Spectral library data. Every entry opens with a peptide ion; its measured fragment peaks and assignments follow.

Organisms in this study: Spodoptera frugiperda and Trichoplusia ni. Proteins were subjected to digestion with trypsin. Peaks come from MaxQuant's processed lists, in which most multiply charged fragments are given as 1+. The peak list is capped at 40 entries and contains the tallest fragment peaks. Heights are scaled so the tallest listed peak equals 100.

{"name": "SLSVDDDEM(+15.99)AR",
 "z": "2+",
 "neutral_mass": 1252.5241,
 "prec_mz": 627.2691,
 "ms2": [[110.072, 13.7], [120.081, 8.7], [129.103, 13.2], [130.087, 7.4], [136.076, 4.8], [141.102, 3.0], [147.113, 11.2], [159.113, 33.9, "int SV-CO"], [173.129, 100.0, "a2"], [175.119, 12.7, "y1"], [187.108, 8.9, "int SV"], [201.124, 32.2, "b2"], [217.134, 4.2], [239.115, 3.9], [246.156, 2.8, "y2"], [262.140, 3.5], [270.145, 23.6, "b3-H2O"], [288.156, 9.3, "b3"], [289.162, 12.1], [329.193, 2.9, "y3-CH4SO"], [341.218, 2.8], [391.234, 6.8], [458.237, 9.3, "y4-CH4SO"], [477.098, 3.0], [522.235, 6.0, "y4"], [573.263, 9.7, "y5-CH4SO"], [588.335, 3.3], [611.316, 4.8], [637.261, 6.7, "y5"], [688.290, 12.4, "y6-CH4SO"], [737.406, 3.9], [752.287, 8.5, "y6"], [803.316, 33.4, "y7-CH4SO"], [837.468, 5.2], [865.465, 9.8], [867.314, 26.0, "y7"], [902.385, 13.2, "y8-CH4SO"], [966.383, 5.2, "y8"], [989.417, 36.7, "y9-CH4SO"], [1053.414, 13.8, "y9"]]}
Posterior probability: 99%

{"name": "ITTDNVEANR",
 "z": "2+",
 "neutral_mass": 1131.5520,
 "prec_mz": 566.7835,
 "ms2": [[110.072, 24.1], [129.102, 28.1], [130.086, 18.6], [136.076, 12.4], [142.123, 37.7], [147.113, 15.4], [152.107, 7.6], [159.076, 16.9], [159.092, 9.9], [169.134, 10.2], [171.076, 8.5], [175.119, 37.5, "y1"], [185.092, 12.4, "int TT-H2O"], [187.071, 12.9], [187.144, 65.0, "a2"], [189.087, 12.3, "int TD-CO"], [197.128, 24.6, "b2-H2O"], [203.103, 9.6, "int TT"], [215.139, 33.5, "b2"], [217.082, 15.3, "int TD"], [223.108, 16.2], [267.115, 8.3], [272.135, 8.7, "y2-NH3"], [289.162, 8.2, "y2"], [331.125, 9.9, "int TDN"], [360.199, 41.2, "y3"], [429.714, 14.4], [489.243, 70.3, "y4"], [588.311, 32.7, "y5"], [612.315, 9.8], [655.319, 7.5], [685.326, 12.4, "y6-NH3"], [702.353, 69.0, "y6"], [713.357, 11.3], [817.382, 53.5, "y7"], [849.409, 8.3], [901.403, 8.6, "y8-NH3"], [918.427, 100.0, "y8"], [983.453, 32.0], [1019.475, 51.4, "y9"]]}
Posterior probability: 99%

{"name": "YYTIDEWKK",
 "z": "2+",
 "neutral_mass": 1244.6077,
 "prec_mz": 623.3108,
 "ms2": [[110.072, 4.0], [129.102, 20.3, "y1-H2O"], [130.086, 6.0, "y1-NH3"], [136.076, 100.0, "immonium Y"], [147.113, 10.7, "y1"], [155.081, 3.8], [159.092, 8.1, "immonium W"], [173.129, 14.1], [175.119, 5.3], [187.144, 6.8, "int TI-CO"], [215.139, 4.6, "int TI"], [216.098, 4.9], [218.150, 3.8], [244.166, 4.3], [245.077, 4.7, "int DE"], [269.125, 7.9], [274.187, 4.6], [275.209, 8.2, "y2"], [285.156, 5.1], [287.135, 12.5], [296.157, 5.2], [298.155, 5.4], [299.139, 44.6, "a2"], [315.180, 6.5, "int WK"], [327.136, 8.0, "b2"], [355.197, 3.9], [358.170, 9.9], [376.219, 10.8], [459.208, 5.5, "int TIDE"], [461.287, 6.9, "y3"], [590.331, 4.0, "y4"], [603.344, 7.6], [702.414, 9.5], [705.356, 7.7, "y5"], [729.352, 6.4], [773.452, 14.9], [818.440, 5.3, "y6"], [886.537, 9.3], [919.489, 15.8, "y7"], [957.573, 6.8]]}
Posterior probability: 99%

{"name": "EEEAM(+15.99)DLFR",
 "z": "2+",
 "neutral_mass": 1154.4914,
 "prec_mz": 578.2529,
 "ms2": [[110.072, 92.4], [120.081, 74.1, "immonium F"], [129.066, 16.7], [129.102, 87.8], [130.087, 41.2], [133.043, 38.3], [136.076, 63.3], [147.113, 73.2], [158.092, 17.9, "y1-NH3"], [164.071, 35.3], [167.081, 17.6], [174.055, 14.6], [175.119, 85.9, "y1"], [183.056, 17.3], [183.113, 17.9], [185.128, 18.0], [186.088, 15.0], [195.076, 26.0], [201.124, 25.5], [212.103, 17.5], [213.087, 45.8], [229.100, 17.2], [229.119, 16.6], [231.097, 34.0, "a2"], [241.082, 51.7, "b2-H2O"], [246.127, 100.0], [246.156, 21.0], [260.197, 31.0], [310.176, 15.5], [322.187, 49.2, "y2"], [370.125, 22.6, "b3-H2O"], [435.272, 42.6, "y3"], [521.271, 15.0], [550.299, 48.3, "y4"], [633.336, 40.0, "y5-CH4SO"], [697.333, 23.0, "y5"], [704.373, 43.9, "y6-CH4SO"], [768.370, 16.5, "y6"], [833.417, 37.3, "y7-CH4SO"], [931.428, 15.3]]}
Posterior probability: 99%

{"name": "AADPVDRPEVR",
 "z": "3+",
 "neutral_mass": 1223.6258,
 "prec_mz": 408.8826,
 "ms2": [[112.087, 1.5, "immonium R-NH3"], [115.087, 29.5, "a2"], [116.071, 1.2], [141.066, 1.5], [143.081, 20.3, "b2"], [158.092, 1.9, "y1-NH3"], [169.133, 9.3, "int PV-CO"], [175.119, 13.6, "y1"], [185.092, 2.5, "int DP-CO"], [186.123, 1.3], [187.071, 1.6, "int AD"], [197.128, 2.6, "int PV"], [213.087, 1.6, "int DP"], [257.161, 1.3, "y2-NH3"], [258.108, 4.0, "b3"], [274.187, 29.5, "y2"], [312.155, 1.7, "int DPV"], [383.204, 1.5, "int RPE"], [468.256, 3.1, "int PVDR"], [500.283, 7.5, "y4"], [597.292, 1.7], [639.356, 3.3, "y5-NH3"], [656.383, 22.6, "y5"], [666.357, 4.6], [694.351, 17.2, "int PVDRPE"], [711.377, 2.3], [754.384, 9.0, "y6-NH3"], [765.427, 1.4], [771.410, 7.4, "y6"], [793.419, 2.7], [810.457, 1.4], [811.436, 2.2], [853.451, 5.3, "y7-NH3"], [870.479, 15.3, "y7"], [880.467, 1.5], [950.507, 8.4, "y8-NH3"], [967.532, 100.0, "y8"], [1047.522, 3.1], [1082.560, 5.7, "y9"], [1153.596, 3.5, "y10"]]}
Posterior probability: 99%

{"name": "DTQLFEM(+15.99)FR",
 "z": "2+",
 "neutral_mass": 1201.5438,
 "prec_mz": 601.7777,
 "ms2": [[110.071, 28.5], [120.081, 100.0, "immonium F"], [129.102, 32.8], [130.086, 16.9], [136.076, 34.2], [144.066, 15.0], [147.113, 33.0], [173.129, 22.9], [175.119, 31.3, "y1"], [183.113, 14.4], [187.071, 12.0], [189.087, 17.6, "a2"], [197.128, 14.4], [199.071, 36.7, "b2-H2O"], [199.180, 17.3], [201.123, 29.7], [204.134, 17.3], [213.087, 20.3], [215.139, 14.5], [216.098, 11.7], [217.081, 13.9, "b2"], [233.165, 14.1], [260.197, 17.8], [277.118, 13.0], [286.139, 33.9], [298.139, 15.8], [317.218, 20.8], [327.130, 23.6, "b3-H2O"], [342.129, 51.0], [371.229, 13.9], [455.215, 14.9], [478.266, 38.8], [534.267, 21.3, "y4-CH4SO"], [598.263, 16.0, "y4"], [681.334, 60.4, "y5-CH4SO"], [745.332, 29.6, "y5"], [794.419, 43.4, "y6-CH4SO"], [858.417, 15.5, "y6"], [922.474, 11.8, "y7-CH4SO"], [968.468, 11.7, "y7-H2O"]]}
Posterior probability: 99%